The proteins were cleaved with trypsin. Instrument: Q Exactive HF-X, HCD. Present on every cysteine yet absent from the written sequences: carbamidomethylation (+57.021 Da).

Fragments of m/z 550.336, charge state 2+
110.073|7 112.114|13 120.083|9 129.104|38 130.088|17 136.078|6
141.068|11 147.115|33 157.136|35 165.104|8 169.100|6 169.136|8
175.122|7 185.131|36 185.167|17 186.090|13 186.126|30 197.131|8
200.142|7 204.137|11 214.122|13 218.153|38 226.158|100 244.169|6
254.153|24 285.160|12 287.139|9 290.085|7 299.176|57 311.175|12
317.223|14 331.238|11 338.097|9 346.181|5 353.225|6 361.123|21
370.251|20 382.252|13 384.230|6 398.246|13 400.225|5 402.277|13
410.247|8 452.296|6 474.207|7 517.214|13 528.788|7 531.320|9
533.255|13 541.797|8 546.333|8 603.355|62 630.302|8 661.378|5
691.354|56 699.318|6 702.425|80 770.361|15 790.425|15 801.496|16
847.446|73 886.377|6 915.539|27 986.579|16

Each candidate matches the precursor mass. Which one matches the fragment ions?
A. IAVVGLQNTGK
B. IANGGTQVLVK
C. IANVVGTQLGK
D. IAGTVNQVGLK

IANVVGTQLGK, candidate C.

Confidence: 0.99
Fragment assignments: 147.12 y1, 204.14 y2, 317.22 y3, 546.33 y5, 603.36 y6, 702.43 y7, 801.50 y8, 915.54 y9, 986.58 y10, 185.13 b2, 299.18 b3, 398.25 b4, 129.10 y1-H2O, 130.09 y1-NH3, 186.13 y2-H2O, 157.14 a2, 370.25 a4, 285.16 int ANV, 287.14 int GTQ, 384.23 int ANVV, 400.23 int GTQL